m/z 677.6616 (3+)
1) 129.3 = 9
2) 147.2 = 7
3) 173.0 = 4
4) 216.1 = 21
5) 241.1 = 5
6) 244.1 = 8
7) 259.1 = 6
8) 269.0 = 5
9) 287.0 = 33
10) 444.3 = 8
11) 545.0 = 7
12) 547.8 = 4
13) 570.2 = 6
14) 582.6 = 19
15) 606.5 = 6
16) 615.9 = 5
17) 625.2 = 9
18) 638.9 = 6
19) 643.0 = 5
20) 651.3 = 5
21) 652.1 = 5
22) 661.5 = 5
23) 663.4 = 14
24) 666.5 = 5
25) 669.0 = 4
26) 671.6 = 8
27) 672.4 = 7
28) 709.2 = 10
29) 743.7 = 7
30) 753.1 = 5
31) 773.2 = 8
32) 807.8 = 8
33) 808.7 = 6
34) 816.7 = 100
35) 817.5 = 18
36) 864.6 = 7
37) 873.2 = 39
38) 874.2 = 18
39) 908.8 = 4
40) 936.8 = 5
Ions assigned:
mz,ion
147.2,y1 +K
651.3,y11++
709.2,y12++ +D
816.7,y14++ +SQ
873.2,y15++ +I
582.6,y15+++
936.8,y17++ +GA
625.2,y17+++
216.1,b2 +(carb)-DG
287.0,b3 +A
269.0,b3-H2O
259.1,a3
807.8,y14-NH3++ or y14-H2O++
671.6,precursor-H2O+++
Rank 1: (carb)-DGAISQDDEKRQAAEVQK (confidence 0.35); or other (confidence 0.65)
Measured neutral mass: 2029.963 Da

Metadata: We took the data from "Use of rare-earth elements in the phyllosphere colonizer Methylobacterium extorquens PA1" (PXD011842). Species sampled: Methylorubrum extorquens PA1. Peptides were produced with trypsin as the protease. The instrument in this experiment was Orbitrap Fusion; ions were fragmented by HCD. Low-resolution MS/MS; allow 0.5 m/z on fragment masses.